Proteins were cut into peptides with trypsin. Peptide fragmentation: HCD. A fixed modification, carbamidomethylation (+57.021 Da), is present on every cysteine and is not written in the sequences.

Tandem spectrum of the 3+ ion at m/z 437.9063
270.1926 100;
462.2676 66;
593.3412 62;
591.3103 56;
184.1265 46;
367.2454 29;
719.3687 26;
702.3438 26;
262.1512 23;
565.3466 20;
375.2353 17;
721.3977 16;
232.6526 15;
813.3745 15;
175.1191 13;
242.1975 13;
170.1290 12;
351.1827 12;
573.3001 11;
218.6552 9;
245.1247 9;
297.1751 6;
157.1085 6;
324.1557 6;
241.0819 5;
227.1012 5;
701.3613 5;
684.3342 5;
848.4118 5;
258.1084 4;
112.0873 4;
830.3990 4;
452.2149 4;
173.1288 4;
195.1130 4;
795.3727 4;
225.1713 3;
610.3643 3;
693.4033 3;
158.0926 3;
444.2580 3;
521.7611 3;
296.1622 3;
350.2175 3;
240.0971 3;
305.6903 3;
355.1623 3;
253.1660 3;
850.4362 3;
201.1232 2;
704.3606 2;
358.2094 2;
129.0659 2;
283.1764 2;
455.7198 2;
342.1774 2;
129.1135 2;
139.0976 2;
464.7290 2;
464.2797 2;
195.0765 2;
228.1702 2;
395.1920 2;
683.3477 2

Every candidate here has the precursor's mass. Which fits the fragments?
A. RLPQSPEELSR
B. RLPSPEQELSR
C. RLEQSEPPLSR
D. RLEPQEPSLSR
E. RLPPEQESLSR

Candidate E.

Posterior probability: 0.99
Fragment ions:
Imm-R-NH3 112.0873
a1 129.1135
y1-H2O 157.1085
y1-NH3 158.0926
internal SL-CO 173.1288
y1 175.1191
b3++ 184.1265
internal PP 195.1130
internal SL 201.1232
internal PE 227.1012
b4++ 232.6526
internal EQ-H2O 240.0971
a2 242.1975
y2-NH3 245.1247
b2-NH3 253.1660
internal EQ 258.1084
y2 262.1512
b2 270.1926
y5++ 296.1622
b5++ 297.1751
internal PPE 324.1557
b3-NH3 350.2175
y6-H2O++ 351.1827
internal PEQ 355.1623
y3-NH3 358.2094
b3 367.2454
y3 375.2353
y4-H2O 444.2580
internal PPEQ 452.2149
y4 462.2676
y9++ 521.7611
a5 565.3466
y5-H2O 573.3001
y5 591.3103
b5 593.3412
a6 693.4033
y6-H2O 701.3613
y6-NH3 702.3438
y6 719.3687
b6 721.3977
y7-H2O 830.3990
y7 848.4118
b7 850.4362